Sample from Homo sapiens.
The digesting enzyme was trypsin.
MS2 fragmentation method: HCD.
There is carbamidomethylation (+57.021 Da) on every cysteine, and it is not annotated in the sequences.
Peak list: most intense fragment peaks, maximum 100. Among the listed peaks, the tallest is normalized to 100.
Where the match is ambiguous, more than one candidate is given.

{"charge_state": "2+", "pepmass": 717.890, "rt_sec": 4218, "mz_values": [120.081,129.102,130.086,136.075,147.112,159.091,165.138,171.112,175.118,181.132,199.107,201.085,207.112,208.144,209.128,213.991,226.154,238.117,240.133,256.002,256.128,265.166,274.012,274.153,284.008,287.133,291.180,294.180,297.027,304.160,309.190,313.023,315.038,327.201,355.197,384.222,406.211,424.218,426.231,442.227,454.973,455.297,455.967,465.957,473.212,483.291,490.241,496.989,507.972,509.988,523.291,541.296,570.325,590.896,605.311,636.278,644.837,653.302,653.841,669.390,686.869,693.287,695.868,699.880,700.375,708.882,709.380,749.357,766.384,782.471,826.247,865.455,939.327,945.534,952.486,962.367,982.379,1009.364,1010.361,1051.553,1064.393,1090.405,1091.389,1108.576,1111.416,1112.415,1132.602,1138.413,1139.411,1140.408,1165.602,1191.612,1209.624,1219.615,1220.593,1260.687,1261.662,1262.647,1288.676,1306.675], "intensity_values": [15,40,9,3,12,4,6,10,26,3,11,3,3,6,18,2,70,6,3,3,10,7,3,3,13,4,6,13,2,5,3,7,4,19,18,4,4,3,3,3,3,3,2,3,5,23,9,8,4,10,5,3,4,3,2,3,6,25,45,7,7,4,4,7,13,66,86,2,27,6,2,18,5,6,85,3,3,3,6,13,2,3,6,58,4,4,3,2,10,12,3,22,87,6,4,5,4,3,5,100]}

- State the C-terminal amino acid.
  R = arginine.

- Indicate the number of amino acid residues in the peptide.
  Residue count: 12.

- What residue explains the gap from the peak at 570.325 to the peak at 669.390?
  The gap equals 99.065 and corresponds to valine (V), which has a residue mass of 99.068.

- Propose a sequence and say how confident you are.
  #1 KPTGVSVIYWER - 99%

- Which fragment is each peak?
  - immonium Y, 136.08
- immonium W, 159.09
- int(PT-CO), 171.11
- y1, 175.12
- int(PT), 199.11
- b2-H2O, 208.14
- b2-NH3, 209.13
- b2, 226.15
- int(PTG-H2O), 238.12
- int(PTG), 256.13
- y2-NH3, 287.13
- y2, 304.16
- b3-H2O, 309.19
- b3, 327.20
- int(PTGV), 355.20
- b4, 384.22
- int(PTGVS), 442.23
- a5, 455.30
- y3-NH3, 473.21
- b5, 483.29
- y3, 490.24
- int(PTGVSV), 541.30
- b6, 570.33
- y10++, 605.31
- y4-NH3, 636.28
- y11-H2O++, 644.84
- y4, 653.30
- y11++, 653.84
- b7, 669.39
- prec-H2O++, 708.88
- prec-NH3++, 709.38
- y5-NH3, 749.36
- y5, 766.38
- b8, 782.47
- y6, 865.46
- b9, 945.53
- y7, 952.49
- y8, 1051.55
- y9, 1108.58
- y10-H2O, 1191.61
- y10, 1209.62
- y11-H2O, 1288.68
- y11, 1306.68

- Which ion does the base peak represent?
  m/z 1306.675 is labelled y11, which refers to the last 11 residues (PTGVSVIYWER), charge 1+.

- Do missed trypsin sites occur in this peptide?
  None.